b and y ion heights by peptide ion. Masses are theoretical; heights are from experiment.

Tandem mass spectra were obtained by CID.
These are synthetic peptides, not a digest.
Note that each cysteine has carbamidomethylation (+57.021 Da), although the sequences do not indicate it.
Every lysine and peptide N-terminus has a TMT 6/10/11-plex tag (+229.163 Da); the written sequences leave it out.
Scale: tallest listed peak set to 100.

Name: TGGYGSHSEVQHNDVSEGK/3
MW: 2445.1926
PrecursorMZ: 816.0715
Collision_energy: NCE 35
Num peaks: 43
331.218 2 b1
376.276 8 y1
432.237 4 y6++
433.297 32 y2
445.261 5 b3
488.738 6 b8++
489.259 4 y7++
553.259 39 b9++
557.788 29 y8++
562.340 20 y3
602.793 43 b10++
608.324 5 b4
621.817 7 y9++
649.372 67 y4
665.346 10 b5
666.823 44 b11++
671.352 20 y10++
735.873 48 y11++
748.440 55 y5
752.378 48 b6
779.389 35 y12++
792.374 37 b13++
847.918 2 y13++
849.887 100 b14++
863.467 32 y6
889.437 21 b7
891.434 11 y14++
899.421 46 b15++
919.945 7 y15++
976.469 11 b8
977.510 63 y7
1001.477 1 y16++
1007.459 23 b17++
1029.988 2 y17++
1035.969 5 b18++
1058.498 10 y18++
1105.511 25 b9
1114.569 27 y8
1204.580 19 b10
1242.628 6 y9
1332.638 24 b11
1341.696 5 y10
1469.697 2 b12

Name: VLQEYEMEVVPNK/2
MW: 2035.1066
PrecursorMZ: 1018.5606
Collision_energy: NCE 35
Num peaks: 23
329.239 2 b1
376.276 9 y1
442.323 3 b2
490.319 3 y2
570.381 7 b3
587.371 100 y3
686.440 13 y4
699.424 14 b4
785.508 9 y5
862.487 9 b5
914.551 8 y6
991.530 20 b6
1045.591 7 y7
1122.570 15 b7
1174.634 5 y8
1251.613 28 b8
1337.697 9 y9
1350.681 43 b9
1449.750 61 b10
1466.740 4 y10
1594.798 3 y11
1660.845 2 b12
1707.882 5 y12

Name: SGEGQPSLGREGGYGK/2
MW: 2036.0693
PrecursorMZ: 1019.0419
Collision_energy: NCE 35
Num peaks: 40
317.202 2 b1
374.224 4 b2
376.276 6 y1
433.297 7 y2
503.266 33 b3
560.288 15 b4
596.361 5 y3
599.823 2 b10++
653.382 9 y4
664.344 3 b11++
675.372 22 y11++
688.346 63 b5
692.855 4 b12++
710.403 33 y5
739.402 3 y12++
767.912 87 y13++
785.399 3 b6
802.897 6 b14++
831.408 12 b15++
832.434 7 y14++
839.446 16 y6
860.944 17 y15++
872.431 10 b7
985.515 18 b8
995.547 15 y7
1042.537 5 b9
1052.569 21 y8
1165.653 10 y9
1198.638 13 b10
1252.685 6 y10
1327.680 23 b11
1349.737 100 y11
1384.702 7 b12
1441.723 4 b13
1477.796 4 y12
1534.818 32 y13
1604.787 5 b14
1661.808 4 b15
1663.860 4 y14
1720.882 7 y15